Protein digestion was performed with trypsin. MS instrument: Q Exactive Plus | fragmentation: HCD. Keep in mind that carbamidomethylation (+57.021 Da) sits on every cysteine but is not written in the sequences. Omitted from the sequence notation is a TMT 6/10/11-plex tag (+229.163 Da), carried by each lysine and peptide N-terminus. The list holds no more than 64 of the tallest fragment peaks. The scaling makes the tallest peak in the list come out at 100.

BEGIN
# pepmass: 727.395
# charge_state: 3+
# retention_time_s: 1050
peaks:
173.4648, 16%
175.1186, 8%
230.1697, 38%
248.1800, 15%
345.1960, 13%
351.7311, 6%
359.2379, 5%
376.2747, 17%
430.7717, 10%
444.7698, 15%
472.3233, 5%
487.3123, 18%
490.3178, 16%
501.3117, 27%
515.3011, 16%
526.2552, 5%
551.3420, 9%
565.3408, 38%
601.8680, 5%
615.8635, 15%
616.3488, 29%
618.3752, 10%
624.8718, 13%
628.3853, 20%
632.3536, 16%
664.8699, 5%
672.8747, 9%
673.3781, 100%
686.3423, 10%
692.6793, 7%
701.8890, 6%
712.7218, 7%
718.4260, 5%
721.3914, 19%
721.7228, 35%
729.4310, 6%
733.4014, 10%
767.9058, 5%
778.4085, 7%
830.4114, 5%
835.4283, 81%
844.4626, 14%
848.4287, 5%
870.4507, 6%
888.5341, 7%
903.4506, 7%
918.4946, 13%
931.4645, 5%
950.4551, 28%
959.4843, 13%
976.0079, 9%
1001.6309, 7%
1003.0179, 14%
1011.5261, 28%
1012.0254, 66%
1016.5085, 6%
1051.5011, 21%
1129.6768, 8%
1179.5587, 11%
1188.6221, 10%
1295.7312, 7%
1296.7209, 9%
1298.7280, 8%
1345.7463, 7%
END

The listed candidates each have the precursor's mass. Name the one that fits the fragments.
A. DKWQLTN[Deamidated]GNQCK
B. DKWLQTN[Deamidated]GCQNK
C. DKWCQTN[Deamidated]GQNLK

Answer: B

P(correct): 99%
Peak identities:
m/z 673.3781: b7^2
m/z 835.4283: y5
m/z 230.1697: tag ion
m/z 565.3408: b5^2
m/z 721.7228: p-NH3^3
m/z 950.4551: y6
m/z 501.3117: b4^2
m/z 1051.5011: y7
m/z 721.3914: p-H2O^3
m/z 376.2747: y1
m/z 490.3178: y2
m/z 615.8635: b6^2
m/z 444.7698: b3^2
m/z 345.1960: b1
m/z 918.4946: y11^2
m/z 1179.5587: y8
m/z 618.3752: y3
m/z 1129.6768: b5
m/z 778.4085: y4
m/z 888.5341: b3
m/z 1345.7463: b7
m/z 701.8890: b8^2
m/z 351.7311: b2^2
m/z 526.2552: y7^2
m/z 664.8699: b7-NH3^2